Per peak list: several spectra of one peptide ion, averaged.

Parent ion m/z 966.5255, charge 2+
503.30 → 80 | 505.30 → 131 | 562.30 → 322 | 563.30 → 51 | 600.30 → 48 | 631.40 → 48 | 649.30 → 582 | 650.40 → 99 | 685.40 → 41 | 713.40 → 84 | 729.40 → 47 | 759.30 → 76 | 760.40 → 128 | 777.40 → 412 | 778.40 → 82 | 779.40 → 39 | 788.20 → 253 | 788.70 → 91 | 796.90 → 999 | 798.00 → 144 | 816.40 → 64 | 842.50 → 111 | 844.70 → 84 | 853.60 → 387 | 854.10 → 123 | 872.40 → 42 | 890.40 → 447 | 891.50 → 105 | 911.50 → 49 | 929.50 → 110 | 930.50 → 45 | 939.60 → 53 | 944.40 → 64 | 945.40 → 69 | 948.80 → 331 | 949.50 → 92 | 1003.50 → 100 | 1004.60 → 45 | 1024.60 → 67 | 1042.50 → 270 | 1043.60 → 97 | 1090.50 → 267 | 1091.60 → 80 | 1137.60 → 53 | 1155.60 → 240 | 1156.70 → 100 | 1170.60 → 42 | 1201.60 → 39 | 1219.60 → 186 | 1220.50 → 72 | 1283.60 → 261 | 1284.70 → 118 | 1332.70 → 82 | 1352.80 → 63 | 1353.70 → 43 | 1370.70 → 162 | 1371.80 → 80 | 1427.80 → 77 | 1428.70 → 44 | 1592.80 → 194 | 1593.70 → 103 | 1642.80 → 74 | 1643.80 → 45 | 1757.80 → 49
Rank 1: LLLPYLESLLQSGSQDR, 99%
Molecular formula: C86H142N22O28
Calculated monoisotopic mass: 1931.0364 Da
Intensity explained: 82%
From protein: Probable clathrin heavy chain (chc1, Q10161)
Location: 854-870
Taxon: Schizosaccharomyces pombe
Stretches of unproven order: P4-Y5, S14-Q15
Assigned peaks:
  505.30 y4
  562.30 y5
  563.30 y5 isotope
  600.30 b5
  631.40 y6-H2O
  649.30 y6
  650.40 y6 isotope
  685.40 a6
  713.40 b6
  759.30 y7-H2O
  760.40 y7-NH3
  777.40 y7
  778.40 y7 isotope
  796.90 y14^2+
  842.50 b7
  853.60 y15^2+
  872.40 y8-H2O
  890.40 y8
  891.50 y8 isotope
  911.50 b8-H2O
  929.50 b8
  930.50 b8 isotope
  1003.50 y9
  1004.60 y9 isotope
  1024.60 b9-H2O
  1042.50 b9
  1043.60 b9 isotope
  1090.50 y10
  1091.60 y10 isotope
  1137.60 b10-H2O
  1155.60 b10
  1156.70 b10 isotope
  1201.60 y11-H2O
  1219.60 y11
  1220.50 y11 isotope
  1283.60 b11
  1284.70 b11 isotope
  1332.70 y12
  1352.80 b12-H2O
  1370.70 b12
  1371.80 b12 isotope
  1427.80 b13
  1428.70 b13 isotope
  1592.80 y14
  1593.70 y14 isotope
  1642.80 b15
  1643.80 b15 isotope
  1757.80 b16

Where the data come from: Species sampled: Schizosaccharomyces pombe. Fragmented using CID. Fragments were measured at unit resolution, so match them within 0.5 m/z.